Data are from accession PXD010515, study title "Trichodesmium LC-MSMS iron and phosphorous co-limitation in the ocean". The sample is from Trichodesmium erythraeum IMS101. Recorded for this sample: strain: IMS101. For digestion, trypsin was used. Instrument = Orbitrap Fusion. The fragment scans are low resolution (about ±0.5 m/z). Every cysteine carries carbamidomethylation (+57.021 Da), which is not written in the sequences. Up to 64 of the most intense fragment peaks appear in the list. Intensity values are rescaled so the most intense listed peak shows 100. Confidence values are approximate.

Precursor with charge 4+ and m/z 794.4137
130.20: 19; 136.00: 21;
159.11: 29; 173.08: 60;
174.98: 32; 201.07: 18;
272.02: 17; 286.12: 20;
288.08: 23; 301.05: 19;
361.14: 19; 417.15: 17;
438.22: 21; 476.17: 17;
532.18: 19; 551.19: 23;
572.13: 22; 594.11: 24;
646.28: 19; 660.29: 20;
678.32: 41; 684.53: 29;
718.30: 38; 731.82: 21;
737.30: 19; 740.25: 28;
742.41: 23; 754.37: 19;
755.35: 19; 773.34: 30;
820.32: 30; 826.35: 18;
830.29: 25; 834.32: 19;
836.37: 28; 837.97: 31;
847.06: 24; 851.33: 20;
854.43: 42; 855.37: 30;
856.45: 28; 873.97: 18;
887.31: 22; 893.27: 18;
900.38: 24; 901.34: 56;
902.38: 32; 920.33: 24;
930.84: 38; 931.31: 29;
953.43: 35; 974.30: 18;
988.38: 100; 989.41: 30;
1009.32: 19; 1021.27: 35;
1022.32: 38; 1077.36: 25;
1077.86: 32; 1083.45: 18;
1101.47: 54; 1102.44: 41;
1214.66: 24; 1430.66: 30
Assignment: SLTDKPLVVM[+15.9949]VDGGSASASEILSGALQDNKR 0.99
Chemical formula: C133H228N38O49S
Calculated monoisotopic mass: 3173.6238 Da
Bonds covered: 17 of 30
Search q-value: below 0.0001
From protein: Carboxyl-terminal-processing protease (Tery_4518, Q10W72)
Matched peaks:
988.38,y9
173.08,a2
901.34,y8
1101.47,y10
854.43,b8
1102.44,y10+i
930.84,y19(2+)
953.43,b9
174.98,y1
773.34,y6
989.41,y9+i
1430.66,y13
836.37,b8-18
830.29,y16(2+)
920.33,y27(3+)
1214.66,y11
551.19,y10(2+) or b10(2+)
286.12,y2-17
660.29,y5
532.18,y4
737.30,b7-18
201.07,b2
873.97,y17(2+)
1083.45,b10-17 or y10-18
826.35,y7-18 or a8
417.15,y3